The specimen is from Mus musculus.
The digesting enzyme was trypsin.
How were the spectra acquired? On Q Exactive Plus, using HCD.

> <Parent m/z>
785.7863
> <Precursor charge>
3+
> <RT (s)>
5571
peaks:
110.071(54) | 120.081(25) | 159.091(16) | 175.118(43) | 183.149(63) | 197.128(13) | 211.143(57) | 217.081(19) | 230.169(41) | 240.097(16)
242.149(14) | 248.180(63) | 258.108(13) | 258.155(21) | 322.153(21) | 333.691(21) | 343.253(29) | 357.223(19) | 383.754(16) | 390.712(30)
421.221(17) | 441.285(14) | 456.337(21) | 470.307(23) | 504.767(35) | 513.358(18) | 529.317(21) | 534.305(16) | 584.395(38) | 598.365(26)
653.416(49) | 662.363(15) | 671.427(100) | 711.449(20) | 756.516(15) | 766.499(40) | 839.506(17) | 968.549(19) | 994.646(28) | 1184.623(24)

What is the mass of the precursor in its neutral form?
Neutral mass = 3 × (m/z − 1.00728) = 2354.337 Da.

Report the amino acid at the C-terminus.
Arginine [R].

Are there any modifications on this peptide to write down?
Yes, the peptide bears a TMT 6/10/11-plex tag on the N-terminus and oxidation on M18.

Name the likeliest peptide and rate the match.
[+229.1629]-LLGASLPLLSEEQLQLVM[+15.9949]R
Conf.: 0.99

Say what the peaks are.
175.118 is y1, 230.169 is tag ion, 242.149 is int. LGA, 258.155 is y2-CH4SO, 322.153 is y2, 343.253 is b1, 357.223 is y3-CH4SO, 421.221 is y3, 456.337 is b2, 470.307 is y4-CH4SO, 513.358 is b3, 534.305 is y4, 584.395 is b4, 598.365 is y5-CH4SO, 653.416 is b5-H2O, 662.363 is y5, 671.427 is b5, 711.449 is y6-CH4SO, 766.499 is b6-H2O, 839.506 is y7-CH4SO, 968.549 is y8-CH4SO, 994.646 is b8, 1184.623 is y10-CH4SO

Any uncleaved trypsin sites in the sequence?
No missed cleavages.

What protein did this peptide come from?
Myb-binding protein 1A (Mybbp1a, Q7TPV4), residues 306 to 324.